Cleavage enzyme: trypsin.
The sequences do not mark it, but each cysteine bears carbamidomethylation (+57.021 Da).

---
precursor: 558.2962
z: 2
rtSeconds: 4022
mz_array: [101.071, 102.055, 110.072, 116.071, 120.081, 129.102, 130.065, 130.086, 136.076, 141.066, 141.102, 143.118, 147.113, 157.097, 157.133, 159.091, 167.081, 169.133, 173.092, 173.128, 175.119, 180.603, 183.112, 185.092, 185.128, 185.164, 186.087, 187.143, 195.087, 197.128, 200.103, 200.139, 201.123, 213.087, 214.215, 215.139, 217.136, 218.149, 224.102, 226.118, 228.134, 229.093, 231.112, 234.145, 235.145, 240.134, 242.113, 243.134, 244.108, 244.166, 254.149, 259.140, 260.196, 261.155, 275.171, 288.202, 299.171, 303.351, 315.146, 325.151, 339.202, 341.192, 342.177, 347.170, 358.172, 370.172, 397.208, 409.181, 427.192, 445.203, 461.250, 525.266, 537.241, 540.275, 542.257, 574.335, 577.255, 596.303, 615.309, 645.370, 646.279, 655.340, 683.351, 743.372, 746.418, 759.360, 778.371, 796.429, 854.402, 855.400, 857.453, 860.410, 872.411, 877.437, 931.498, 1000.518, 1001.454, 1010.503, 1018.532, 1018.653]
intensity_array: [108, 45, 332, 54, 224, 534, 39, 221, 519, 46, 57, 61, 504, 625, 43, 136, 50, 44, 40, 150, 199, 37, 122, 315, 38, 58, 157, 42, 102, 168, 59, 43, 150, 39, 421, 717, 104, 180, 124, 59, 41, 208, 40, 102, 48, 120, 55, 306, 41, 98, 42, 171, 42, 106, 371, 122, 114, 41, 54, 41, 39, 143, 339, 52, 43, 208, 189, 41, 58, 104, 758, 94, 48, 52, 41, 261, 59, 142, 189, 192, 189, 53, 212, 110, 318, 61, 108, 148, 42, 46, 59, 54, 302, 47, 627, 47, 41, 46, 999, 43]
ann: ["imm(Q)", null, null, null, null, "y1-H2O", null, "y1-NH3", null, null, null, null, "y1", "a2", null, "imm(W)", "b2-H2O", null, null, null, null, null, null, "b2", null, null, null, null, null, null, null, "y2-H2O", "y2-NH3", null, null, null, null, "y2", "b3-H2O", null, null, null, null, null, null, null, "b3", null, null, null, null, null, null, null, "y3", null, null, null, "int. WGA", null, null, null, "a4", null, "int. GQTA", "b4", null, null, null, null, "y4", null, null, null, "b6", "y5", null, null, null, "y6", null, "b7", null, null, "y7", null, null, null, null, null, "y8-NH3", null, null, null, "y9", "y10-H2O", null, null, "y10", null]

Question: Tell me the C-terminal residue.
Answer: The residue is lysine (K).

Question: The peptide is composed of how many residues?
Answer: The peptide has 11 residues.

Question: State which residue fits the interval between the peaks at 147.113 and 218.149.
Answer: The separation is 71.036, consistent with alanine (A) at residue mass 71.037.

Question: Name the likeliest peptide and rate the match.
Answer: PSGQTAIWGAK (99%)

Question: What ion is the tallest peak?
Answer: For m/z 1018.532, the assignment is y10: the last 10 residues (SGQTAIWGAK), charge 1+.

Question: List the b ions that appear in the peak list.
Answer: b2, b3, b4, b6 and b7.